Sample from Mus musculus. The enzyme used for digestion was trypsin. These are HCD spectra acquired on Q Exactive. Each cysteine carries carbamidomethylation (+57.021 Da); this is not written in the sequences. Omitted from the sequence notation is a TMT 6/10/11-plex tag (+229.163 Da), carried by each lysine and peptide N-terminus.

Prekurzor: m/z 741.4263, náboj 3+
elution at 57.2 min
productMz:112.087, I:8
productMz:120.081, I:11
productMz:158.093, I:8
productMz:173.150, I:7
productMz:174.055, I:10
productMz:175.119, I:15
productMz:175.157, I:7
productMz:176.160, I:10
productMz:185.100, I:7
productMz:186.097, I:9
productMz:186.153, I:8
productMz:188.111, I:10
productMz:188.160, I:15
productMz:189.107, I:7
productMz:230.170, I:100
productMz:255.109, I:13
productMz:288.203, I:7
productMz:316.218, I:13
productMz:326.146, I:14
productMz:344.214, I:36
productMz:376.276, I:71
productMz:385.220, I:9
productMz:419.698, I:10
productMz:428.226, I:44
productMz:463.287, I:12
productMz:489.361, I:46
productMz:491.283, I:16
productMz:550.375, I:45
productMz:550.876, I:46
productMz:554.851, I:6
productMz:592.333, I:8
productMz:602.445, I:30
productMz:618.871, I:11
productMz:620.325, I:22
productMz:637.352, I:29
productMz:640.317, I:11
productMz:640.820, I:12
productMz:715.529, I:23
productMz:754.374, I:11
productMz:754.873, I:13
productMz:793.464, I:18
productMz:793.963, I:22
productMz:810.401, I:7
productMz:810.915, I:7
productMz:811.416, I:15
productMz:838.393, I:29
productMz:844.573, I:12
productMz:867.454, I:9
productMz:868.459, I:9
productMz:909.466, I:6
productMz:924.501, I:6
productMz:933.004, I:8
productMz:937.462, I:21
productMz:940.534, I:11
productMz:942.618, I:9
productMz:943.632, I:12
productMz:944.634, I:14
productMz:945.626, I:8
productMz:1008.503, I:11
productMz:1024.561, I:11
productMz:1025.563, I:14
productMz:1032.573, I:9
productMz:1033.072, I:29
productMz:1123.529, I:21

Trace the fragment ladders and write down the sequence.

The precursor appears at m/z 741.4263 with charge 3+; its neutral mass is 2221.257 Da.

With water plus a proton (19.018) as the starting point, the y ladder from the C-terminus reads:
y1 376.276: +357.258 = K(+229.16)
y2 489.361: +113.085 = L/I
y3 602.445: +113.084 = L/I
y4 715.529: +113.084 = L/I
y5 844.573: +129.044 = E
y6 943.632: +99.059 = V
From the last y ion to the whole peptide (MH+): 1278.63 = an unresolved gap

Series: b; read from: N-terminus; start: a proton (1.007):
b1 344.214: +343.207 = N with the terminal +229.16
b2 491.283: +147.069 = F
b3 620.325: +129.042 = E
b 838.393: +218.068 = a mass that would fit A + M(+15.99), or M + S
b 937.462: +99.069 = V
b 1008.503: +71.041 = A
b 1123.529: +115.026 = D

Across the two ladders, b 1123.529 to the complement of y 943.632: 156.11 = R

Sequence with mass gaps: NFE[gap 218.068]VADRVELLLK. I and L are not distinguished.

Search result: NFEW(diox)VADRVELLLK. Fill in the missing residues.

218.068 = W(diox) (calculated 218.069)
Its calculated mass is 2221.251 Da, and the precursor gives 2221.257.

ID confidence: 0.90
Annotation: 112.09 (immonium R-NH3), 120.08 (immonium F), 230.17 (intact tag), 316.22 (a1+), 344.21 (b1+), 376.28 (y1+), 385.22 (internal RVE), 463.29 (a2+), 489.36 (y2+), 491.28 (b2+), 550.38 (y7++), 550.88 (y7++ isotope), 592.33 (a3+), 602.45 (y3+), 620.33 (b3+), 640.32 (b8++), 640.82 (b8++ isotope), 715.53 (y4+), 754.37 (b10++), 754.87 (b10++ isotope), 793.46 (y11-NH3++), 793.96 (y11-NH3++ isotope), 810.40 (a4+), 810.92 (b11++), 838.39 (b4+), 844.57 (y5+), 867.45 (b12++), 909.47 (a5+), 937.46 (b5+), 943.63 (y6+), 944.63 (y6+ isotope), 1008.50 (b6+), 1123.53 (b7+)